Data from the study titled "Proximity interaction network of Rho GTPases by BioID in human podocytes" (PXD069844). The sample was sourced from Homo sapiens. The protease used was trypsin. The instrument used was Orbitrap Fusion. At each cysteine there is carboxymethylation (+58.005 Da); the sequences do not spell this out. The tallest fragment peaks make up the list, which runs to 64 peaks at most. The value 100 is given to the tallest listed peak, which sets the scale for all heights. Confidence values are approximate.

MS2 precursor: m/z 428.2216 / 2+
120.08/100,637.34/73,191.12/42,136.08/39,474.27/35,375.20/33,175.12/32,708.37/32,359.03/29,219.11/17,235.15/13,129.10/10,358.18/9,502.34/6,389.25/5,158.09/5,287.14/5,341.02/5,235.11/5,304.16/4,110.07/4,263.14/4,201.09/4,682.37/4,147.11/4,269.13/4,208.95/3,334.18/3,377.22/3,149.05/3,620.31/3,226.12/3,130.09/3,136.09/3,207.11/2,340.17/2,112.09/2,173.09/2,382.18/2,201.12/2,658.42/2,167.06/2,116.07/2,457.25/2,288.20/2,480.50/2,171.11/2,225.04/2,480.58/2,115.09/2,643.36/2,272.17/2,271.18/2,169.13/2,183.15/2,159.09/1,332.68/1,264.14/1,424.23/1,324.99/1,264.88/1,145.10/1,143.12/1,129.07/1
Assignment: FAYVAER
Match confidence: 0.99
Modified residues: none
Matched intensity: 79%
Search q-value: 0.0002
Organism: Homo sapiens
Order not shown by the fragments: none
Peak labels:
- imm(R-NH3), 112.09
- imm(F), 120.08
- imm(Y), 136.08
- internal-VA-CO, 143.12
- y1-NH3, 158.09
- internal-VA, 171.11
- internal-AE-CO, 173.09
- y1, 175.12
- a2, 191.12
- internal-AE, 201.09
- internal-AY-CO, 207.11
- b2, 219.11
- internal-AY, 235.11
- internal-YV-CO, 235.15
- internal-YV, 263.14
- y2-NH3, 287.14
- y2, 304.16
- internal-AYV, 334.18
- y3-NH3, 358.18
- y3, 375.20
- b3, 382.18
- y4-NH3, 457.25
- y4, 474.27
- y5-NH3, 620.31
- y5, 637.34
- y6, 708.37